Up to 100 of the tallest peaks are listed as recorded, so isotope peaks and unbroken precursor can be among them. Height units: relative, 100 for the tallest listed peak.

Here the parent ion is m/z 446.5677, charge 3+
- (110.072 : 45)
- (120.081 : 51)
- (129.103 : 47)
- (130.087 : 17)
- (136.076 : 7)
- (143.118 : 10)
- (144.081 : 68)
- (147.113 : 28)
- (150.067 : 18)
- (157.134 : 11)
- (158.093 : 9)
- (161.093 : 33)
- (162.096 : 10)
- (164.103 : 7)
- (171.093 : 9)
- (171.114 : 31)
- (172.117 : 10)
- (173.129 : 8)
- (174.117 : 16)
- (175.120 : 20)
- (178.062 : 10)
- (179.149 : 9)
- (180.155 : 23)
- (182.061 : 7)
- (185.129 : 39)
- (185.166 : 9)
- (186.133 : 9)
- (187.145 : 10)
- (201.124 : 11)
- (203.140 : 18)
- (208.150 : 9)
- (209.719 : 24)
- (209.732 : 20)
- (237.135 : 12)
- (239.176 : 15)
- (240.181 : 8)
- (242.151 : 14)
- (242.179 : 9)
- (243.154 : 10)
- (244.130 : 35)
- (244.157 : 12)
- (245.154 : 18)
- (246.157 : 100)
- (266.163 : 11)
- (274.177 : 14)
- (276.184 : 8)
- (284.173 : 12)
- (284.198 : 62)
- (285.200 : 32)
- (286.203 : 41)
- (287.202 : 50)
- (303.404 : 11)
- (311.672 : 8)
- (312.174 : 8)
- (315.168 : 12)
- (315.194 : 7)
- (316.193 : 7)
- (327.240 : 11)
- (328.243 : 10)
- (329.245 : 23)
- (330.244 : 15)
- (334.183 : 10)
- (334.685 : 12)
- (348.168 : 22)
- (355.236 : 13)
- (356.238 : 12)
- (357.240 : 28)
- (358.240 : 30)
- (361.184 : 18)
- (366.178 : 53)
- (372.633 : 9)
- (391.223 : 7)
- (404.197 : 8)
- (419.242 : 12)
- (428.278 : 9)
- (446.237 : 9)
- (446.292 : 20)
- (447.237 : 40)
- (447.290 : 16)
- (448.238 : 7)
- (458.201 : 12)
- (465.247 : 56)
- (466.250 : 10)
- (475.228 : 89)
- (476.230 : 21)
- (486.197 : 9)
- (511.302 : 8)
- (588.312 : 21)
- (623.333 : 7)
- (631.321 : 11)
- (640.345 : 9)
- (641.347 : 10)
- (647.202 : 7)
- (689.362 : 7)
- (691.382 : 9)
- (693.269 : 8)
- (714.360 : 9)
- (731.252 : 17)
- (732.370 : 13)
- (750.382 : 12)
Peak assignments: 175.120 = y1 +R, 246.157 = y2 +A, 361.184 = y3 +D, 475.228 = y4 +N, 588.312 = y5 +I, 689.362 = y6 +T, 366.178 = b3 +EVH, 465.247 = b4 +V, 750.382 = b7 +PST, 158.093 = y1-NH3, 458.201 = y4-NH3, 348.168 = b3-H2O, 631.321 = b6-H2O, 732.370 = b7-H2O, 201.124 = a2, 110.072 = imm H, 466.250 = b4 iso1, 476.230 = y4 iso1
Sequence: EVHVPSTINDAR, probability 99%
Error: +5.8 ppm | Matched intensity: 28% | Cleavages seen: 8 of 11 | Organism: Drosophila melanogaster

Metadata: Sample: Drosophila melanogaster. Digestion enzyme: trypsin. Spectra were acquired by HCD fragmentation.